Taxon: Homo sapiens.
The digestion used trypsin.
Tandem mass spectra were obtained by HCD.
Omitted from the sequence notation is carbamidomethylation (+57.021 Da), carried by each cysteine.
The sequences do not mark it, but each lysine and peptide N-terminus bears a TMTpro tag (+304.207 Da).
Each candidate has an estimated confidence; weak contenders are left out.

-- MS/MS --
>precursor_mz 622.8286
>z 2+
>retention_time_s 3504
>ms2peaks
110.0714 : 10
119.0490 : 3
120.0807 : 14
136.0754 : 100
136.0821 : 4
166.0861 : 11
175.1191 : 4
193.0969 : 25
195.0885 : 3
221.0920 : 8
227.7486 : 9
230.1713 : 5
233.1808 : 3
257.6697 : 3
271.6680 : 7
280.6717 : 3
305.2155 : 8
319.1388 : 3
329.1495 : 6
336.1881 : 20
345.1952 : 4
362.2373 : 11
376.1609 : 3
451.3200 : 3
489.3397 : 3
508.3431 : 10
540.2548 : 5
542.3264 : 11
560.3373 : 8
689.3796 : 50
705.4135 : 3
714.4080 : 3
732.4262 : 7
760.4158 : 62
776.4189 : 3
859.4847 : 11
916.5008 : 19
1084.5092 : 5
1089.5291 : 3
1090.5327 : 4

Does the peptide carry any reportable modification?
No, none.

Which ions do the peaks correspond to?
y1 +F at 166.09, y2 +Y at 329.15, b1 +G at 362.24, b3 +PT at 560.34, b4 +E at 689.38, b5 +A at 760.42, b6 +V at 859.48, b7 +G at 916.50, b3-18 at 542.33, a5 at 732.43, internal-GY-28 at 193.10, internal-GY at 221.09, imm. F at 120.08, imm. Y at 136.08, whole tag at 305.22

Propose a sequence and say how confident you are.
GPTEAVGYF
Reliability: almost certain

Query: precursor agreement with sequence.
Calculation gives m/z 622.8277, hence an error of +1.4 ppm.

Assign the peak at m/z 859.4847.
The peak at m/z 859.4847 belongs to b6, i.e. the first 6 residues (GPTEAV), charge 1+.